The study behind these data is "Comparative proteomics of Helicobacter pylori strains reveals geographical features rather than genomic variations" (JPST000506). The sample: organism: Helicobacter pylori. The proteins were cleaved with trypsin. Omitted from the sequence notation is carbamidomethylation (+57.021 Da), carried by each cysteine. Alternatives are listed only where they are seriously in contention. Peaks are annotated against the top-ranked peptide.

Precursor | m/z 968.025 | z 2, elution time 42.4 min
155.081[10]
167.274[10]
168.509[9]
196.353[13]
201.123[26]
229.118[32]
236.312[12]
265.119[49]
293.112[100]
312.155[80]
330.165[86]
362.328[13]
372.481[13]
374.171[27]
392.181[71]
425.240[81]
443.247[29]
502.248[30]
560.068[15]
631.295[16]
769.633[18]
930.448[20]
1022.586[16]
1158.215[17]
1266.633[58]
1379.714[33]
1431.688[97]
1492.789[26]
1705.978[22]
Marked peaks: y11 at 1266.633, y12 +I at 1379.714, y13 +I at 1492.789, b2 +DL at 229.118, b3 +T at 330.165, b4 +L at 443.247, b3-H2O at 312.155, b4-H2O at 425.240, a2 at 201.123
Possible identities: {"DLTLIIDENTAFSNIKK": "fairly high, 90%"}
Chemical formula: C86H143N21O29
Calculated mass: 1934.0361 Da
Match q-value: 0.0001
Protein match: Phenylalanine--tRNA ligase beta subunit (pheT, A0AAD1DB74)
Taxon: Helicobacter pylori
Measured neutral mass: 1934.035 Da